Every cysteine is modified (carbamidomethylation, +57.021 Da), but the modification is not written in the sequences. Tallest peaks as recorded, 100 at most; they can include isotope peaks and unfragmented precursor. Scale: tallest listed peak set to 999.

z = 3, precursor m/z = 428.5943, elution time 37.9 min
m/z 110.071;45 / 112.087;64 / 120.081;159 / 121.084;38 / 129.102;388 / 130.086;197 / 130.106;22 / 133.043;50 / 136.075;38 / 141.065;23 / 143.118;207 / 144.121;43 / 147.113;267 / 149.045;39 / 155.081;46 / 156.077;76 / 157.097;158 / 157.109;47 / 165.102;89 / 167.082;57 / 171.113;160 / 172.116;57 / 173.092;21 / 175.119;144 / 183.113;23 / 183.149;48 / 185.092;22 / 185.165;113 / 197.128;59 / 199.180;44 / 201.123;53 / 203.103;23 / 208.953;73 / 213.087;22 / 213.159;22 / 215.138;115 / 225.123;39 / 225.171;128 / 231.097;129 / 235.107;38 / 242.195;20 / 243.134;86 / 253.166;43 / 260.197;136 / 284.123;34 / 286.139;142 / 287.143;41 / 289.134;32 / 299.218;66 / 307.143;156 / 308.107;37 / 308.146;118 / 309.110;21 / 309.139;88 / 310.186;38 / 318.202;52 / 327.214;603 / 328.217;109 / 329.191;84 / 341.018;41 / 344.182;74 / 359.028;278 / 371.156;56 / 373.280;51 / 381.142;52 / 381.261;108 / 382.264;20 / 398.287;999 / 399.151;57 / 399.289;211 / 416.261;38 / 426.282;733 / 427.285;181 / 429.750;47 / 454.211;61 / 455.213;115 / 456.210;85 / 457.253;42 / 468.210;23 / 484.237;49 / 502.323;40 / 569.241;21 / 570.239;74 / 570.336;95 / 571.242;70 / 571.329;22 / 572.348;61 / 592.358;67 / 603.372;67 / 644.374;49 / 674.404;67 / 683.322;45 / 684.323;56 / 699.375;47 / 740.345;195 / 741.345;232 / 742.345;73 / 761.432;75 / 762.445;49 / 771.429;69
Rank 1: RIGVPSATEIIK - firm, 99%
Intensity explained: 46% | Backbone bonds with an ion: 9 of 11 | Source protein: Nucleolar RNA helicase 2 (DDX21, Q9NR30) | Observed mass: 1282.761 Da | Order not shown by the fragments: R1-G3
Peak identities:
m/z 147.11: y1
m/z 260.20: y2
m/z 373.28: y3
m/z 502.32: y4
m/z 603.37: y5
m/z 674.40: y6
m/z 761.43: y7
m/z 327.21: b3
m/z 426.28: b4
m/z 129.10: y1-H2O
m/z 130.09: y1-NH3
m/z 329.19: y6-NH3²⁺
m/z 253.17: b2-NH3
m/z 310.19: b3-NH3
m/z 592.36: b6-H2O
m/z 242.20: a2
m/z 299.22: a3
m/z 398.29: a4
m/z 344.18: internal TEI
m/z 112.09: immonium R-NH3
m/z 130.11: y1-H2O M+1
m/z 328.22: b3 M+1
m/z 399.29: a4 M+1
m/z 427.29: b4 M+1

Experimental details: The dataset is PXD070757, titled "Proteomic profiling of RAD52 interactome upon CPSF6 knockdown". Taxonomy: Homo sapiens. Sample details: strain: HEK293T; material: cells; genotype: control shRNA; treatment: RAD52-FLAG bait; extract: anti-FLAG immunoprecipitation. Digestion: trypsin. Peptides were fragmented with HCD and the spectra were recorded on Q Exactive.